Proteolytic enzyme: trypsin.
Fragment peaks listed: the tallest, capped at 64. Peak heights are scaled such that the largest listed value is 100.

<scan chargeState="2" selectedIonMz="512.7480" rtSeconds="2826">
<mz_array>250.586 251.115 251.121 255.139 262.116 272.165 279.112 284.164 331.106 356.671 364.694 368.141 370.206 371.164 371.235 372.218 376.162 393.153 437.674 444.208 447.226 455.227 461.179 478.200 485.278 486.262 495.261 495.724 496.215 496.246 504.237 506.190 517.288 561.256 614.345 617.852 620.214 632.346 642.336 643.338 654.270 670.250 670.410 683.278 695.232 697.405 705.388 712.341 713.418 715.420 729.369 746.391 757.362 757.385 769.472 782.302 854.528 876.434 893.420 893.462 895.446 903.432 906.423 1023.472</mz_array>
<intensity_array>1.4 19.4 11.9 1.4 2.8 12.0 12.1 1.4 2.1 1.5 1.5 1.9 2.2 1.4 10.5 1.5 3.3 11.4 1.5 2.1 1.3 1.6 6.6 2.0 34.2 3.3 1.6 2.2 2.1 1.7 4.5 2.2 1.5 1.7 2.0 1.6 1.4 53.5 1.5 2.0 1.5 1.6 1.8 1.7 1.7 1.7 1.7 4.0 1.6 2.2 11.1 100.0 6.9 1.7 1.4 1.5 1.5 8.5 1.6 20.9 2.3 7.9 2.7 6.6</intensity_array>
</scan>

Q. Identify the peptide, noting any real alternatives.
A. MFNFNVPR
Probability correct: 99%

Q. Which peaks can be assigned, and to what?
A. 251.12 = a2, 255.14 = y2-NH3, 262.12 = internal-FN, 272.17 = y2, 279.11 = b2, 371.24 = y3, 393.15 = b3, 447.23 = y7++, 485.28 = y4, 504.24 = prec-NH3++, 632.35 = y5, 654.27 = b5, 729.37 = y6-NH3, 746.39 = y6, 876.43 = y7-NH3, 893.46 = y7

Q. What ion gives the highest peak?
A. m/z 746.391 represents y6, namely the last 6 residues (NFNVPR), charge 1+.

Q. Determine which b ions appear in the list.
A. b2, b3 and b5.

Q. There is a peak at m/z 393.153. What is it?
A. The peak at m/z 393.153 is b3: the first 3 residues (MFN), charge 1+.

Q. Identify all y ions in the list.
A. y2, y3, y4, y5, y6 and y7.